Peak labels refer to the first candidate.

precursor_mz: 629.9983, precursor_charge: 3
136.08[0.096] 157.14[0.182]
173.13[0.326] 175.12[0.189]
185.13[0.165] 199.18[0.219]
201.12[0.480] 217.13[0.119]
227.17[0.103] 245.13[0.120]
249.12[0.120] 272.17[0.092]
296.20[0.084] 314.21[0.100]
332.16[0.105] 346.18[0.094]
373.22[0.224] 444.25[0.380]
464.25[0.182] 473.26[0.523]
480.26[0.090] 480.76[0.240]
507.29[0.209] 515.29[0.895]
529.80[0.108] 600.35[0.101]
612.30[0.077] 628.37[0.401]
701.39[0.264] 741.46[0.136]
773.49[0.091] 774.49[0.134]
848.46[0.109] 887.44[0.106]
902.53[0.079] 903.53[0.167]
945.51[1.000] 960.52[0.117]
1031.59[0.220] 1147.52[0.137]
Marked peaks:
  175.12 y1
  296.20 b3-H2O
  314.21 b3
  373.22 y3
  444.25 y4
  515.29 y5
  741.46 y7
  887.44 b9
  1147.52 b11
Plausible peptides: {"LTVVNTGSDMELLAAPTR": 0.90}
Molecular formula: C80H138N22O28S; Calculated monoisotopic mass: 1886.9772 Da; Precursor error: -2.2 ppm; Intensity explained: 26%; Backbone bonds with an ion: 7 of 17; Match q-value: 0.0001; Residues the ladder does not order: L1-V3, V4-D9, M10-E11, P16-T17

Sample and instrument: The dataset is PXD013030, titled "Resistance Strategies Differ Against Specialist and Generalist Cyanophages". Sample details: organism: Synechococcus; treatment: cyanophage infection. Digestion: trypsin. Recorded with HCD fragmentation (instrument: Q Exactive).